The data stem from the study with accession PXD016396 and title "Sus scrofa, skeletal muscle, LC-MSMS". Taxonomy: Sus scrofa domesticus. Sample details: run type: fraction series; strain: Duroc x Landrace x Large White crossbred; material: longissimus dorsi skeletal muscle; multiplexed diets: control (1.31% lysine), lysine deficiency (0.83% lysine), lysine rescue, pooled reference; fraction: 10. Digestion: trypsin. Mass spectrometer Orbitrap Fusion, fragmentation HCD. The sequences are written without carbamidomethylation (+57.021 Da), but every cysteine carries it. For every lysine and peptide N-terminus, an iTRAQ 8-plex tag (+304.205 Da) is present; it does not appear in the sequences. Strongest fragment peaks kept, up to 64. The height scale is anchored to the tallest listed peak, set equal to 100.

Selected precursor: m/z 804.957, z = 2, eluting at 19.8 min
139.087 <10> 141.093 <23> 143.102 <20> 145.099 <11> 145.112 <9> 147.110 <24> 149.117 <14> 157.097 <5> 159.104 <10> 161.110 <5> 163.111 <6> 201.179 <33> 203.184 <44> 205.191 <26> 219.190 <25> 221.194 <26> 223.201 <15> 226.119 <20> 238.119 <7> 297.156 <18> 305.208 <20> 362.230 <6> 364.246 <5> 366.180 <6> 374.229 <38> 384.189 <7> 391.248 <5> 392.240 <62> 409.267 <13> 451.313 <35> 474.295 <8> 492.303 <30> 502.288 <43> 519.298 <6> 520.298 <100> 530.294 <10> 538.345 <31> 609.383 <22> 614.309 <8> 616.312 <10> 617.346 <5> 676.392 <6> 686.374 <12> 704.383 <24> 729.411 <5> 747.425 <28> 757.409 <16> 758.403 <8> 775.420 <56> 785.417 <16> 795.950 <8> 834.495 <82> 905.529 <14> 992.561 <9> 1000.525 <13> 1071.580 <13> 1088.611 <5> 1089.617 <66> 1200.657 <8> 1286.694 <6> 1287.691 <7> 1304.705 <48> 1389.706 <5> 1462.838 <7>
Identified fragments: y1 451.31, y2 538.35, y3 609.38, y5 834.50, y6 905.53, y7 992.56, y8 1089.62, b1 392.24, b2 520.30, b3 617.35, b4 704.38, b5 775.42, b7 1000.53, b8 1071.58, y9-NH3 1200.66, b2-H2O 502.29, b4-H2O 686.37, b5-H2O 757.41, b5-NH3 758.40, a1 364.25, a2 492.30, a4 676.39, a5 747.43, p-H2O(2+) 795.95, QP internal 226.12, APQ internal 297.16, whole tag 305.21
Ranking:
  SQPSAPQASK: 0.99
Formula: C55[13C]14H117N19[15N]2O22
Theoretical neutral mass: 1607.9092 Da
Backbone bonds with an ion: 8 of 9
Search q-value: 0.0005
Organism: Sus scrofa
Measured neutral mass: 1607.899 Da
Order taken from the database: P6-Q7